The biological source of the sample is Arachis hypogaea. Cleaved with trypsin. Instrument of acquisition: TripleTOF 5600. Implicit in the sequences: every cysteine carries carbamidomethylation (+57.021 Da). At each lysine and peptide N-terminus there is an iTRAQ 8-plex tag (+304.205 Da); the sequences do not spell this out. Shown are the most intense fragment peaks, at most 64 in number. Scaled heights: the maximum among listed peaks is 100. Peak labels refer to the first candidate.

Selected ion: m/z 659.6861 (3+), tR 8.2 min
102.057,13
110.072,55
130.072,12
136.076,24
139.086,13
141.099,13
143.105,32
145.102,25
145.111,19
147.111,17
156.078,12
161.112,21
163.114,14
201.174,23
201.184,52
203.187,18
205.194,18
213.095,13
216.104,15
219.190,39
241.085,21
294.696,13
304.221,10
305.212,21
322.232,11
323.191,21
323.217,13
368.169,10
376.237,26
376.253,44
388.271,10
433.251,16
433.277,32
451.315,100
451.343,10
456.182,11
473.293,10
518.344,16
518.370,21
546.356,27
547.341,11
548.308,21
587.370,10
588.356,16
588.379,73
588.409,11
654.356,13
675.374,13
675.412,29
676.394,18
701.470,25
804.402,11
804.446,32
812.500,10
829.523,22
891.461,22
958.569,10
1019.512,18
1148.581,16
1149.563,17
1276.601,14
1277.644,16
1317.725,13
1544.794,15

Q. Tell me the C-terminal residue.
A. The residue is lysine (K).

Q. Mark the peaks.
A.
451.32  y1 +K
588.38  y2 +H
294.70  y2(2+)
701.47  y3 +I
829.52  y4 +Q
958.57  y5 +E
1544.79  y10
376.25  b1 +A
433.28  b2 +G
546.36  b3 +L
804.45  b5 +EE
891.46  b6 +S
1019.51  b7 +Q
1148.58  b8 +E
812.50  y4-NH3
518.37  a3
102.06  imm. E
110.07  imm. H
305.21  whole tag

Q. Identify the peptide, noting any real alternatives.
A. AGLEESQEQIHK
ID confidence: 99%

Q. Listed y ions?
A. y1, y2, y3, y4, y5 and y10.

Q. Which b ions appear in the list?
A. b1, b2, b3, b5, b6, b7 and b8.

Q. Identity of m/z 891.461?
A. m/z 891.461 is due to b6, that is, the first 6 residues (AGLEES), charge 1+.

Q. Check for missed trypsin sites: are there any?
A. Zero missed sites.